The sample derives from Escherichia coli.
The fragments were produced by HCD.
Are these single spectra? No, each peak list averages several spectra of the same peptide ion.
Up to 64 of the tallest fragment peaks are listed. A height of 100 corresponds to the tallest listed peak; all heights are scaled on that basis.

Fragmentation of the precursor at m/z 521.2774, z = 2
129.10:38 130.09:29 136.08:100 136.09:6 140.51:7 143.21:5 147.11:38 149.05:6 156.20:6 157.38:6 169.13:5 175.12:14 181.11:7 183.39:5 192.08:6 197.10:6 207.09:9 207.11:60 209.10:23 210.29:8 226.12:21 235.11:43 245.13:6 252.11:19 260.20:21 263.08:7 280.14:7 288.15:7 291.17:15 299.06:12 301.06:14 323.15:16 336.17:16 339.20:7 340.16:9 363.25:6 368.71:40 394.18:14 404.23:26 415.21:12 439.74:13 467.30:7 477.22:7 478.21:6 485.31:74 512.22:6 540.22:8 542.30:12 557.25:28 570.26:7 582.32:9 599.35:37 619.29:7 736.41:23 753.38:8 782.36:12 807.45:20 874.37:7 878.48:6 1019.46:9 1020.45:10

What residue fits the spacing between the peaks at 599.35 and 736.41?
Difference 137.06, in line with histidine (H) (residue mass 137.06).

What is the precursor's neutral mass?
That works out to 1040.540 Da: (m/z − 1.00728) × 2.

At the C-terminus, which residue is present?
Lysine, written K.

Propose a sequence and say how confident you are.
YAAHNPQLK (firm)

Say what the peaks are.
Y immonium	136.08
y4	485.31
a2	207.11
b2	235.11
y6++	368.71
y1	147.11
y1-H2O	129.10
y5	599.35
y1-NH3	130.09
b5	557.25
y7++	404.23
AH internal	209.10
y6	736.41
PQ internal	226.12
y2	260.20
y7	807.45
HN internal	252.11
AHN internal	323.15
AAHN internal	394.18
y8++	439.74
b7	782.36
NPQ internal	340.16
y5-NH3	582.32
b5-NH3	540.22
PQL internal	339.20
AH-CO internal	181.11
y4-H2O	467.30
AAH internal	280.14
HNPQ internal	477.22
y8	878.48

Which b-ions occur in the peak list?
b2, b5 and b7.

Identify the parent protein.
Putative carboxymethylenebutenolidase (ysgA, P56262), residues 156 to 164.

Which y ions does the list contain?
y1, y2, y4, y5, y6, y7 and y8.

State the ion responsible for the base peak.
For m/z 136.08, the assignment is Y immonium: the immonium ion of tyrosine.